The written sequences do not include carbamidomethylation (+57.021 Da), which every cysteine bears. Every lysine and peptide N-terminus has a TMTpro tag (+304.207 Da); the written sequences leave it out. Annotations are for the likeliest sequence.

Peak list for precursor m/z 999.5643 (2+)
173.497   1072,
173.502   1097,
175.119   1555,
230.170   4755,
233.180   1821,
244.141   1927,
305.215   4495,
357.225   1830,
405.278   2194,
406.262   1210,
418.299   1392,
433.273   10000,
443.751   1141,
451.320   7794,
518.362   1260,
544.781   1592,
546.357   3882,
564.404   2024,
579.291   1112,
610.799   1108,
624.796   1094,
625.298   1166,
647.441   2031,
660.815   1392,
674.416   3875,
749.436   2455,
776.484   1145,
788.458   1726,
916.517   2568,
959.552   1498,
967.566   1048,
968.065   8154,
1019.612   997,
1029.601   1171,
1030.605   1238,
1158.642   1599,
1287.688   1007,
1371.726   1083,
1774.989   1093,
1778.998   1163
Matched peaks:
mz,ion
451.320,y1
564.404,y2
433.273,b1
546.357,b2
674.416,b3
788.458,b4
916.517,b5
1029.601,b6
1158.642,b7
1287.688,b8
647.441,y3-CH4SO
776.484,y4-CH4SO
405.278,a1
518.362,a2
967.566,prec-CH4SO++
305.215,intact tag
1030.605,b6 iso1
Assignment: QIQNQLEEM(ox)LK
Match probability: 99%
Next best: none found
PTMs: oxidation on M9
Precursor mass error: +1.4 ppm
Bonds covered: 10 of 10
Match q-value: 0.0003
Protein match: BAR/IMD domain-containing adapter protein 2 (Baiap2, Q6GMN2)
Protein positions: 85-95
Observed mass: 1997.114 Da

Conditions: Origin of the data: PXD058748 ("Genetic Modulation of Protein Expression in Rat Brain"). Sample origin: Rattus norvegicus. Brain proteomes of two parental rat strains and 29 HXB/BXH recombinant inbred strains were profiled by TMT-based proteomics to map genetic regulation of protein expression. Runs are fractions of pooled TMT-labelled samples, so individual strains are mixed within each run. The sample: material: whole brain. The proteins were cleaved with trypsin. Peptides were fragmented with HCD and the spectra were recorded on Orbitrap Fusion.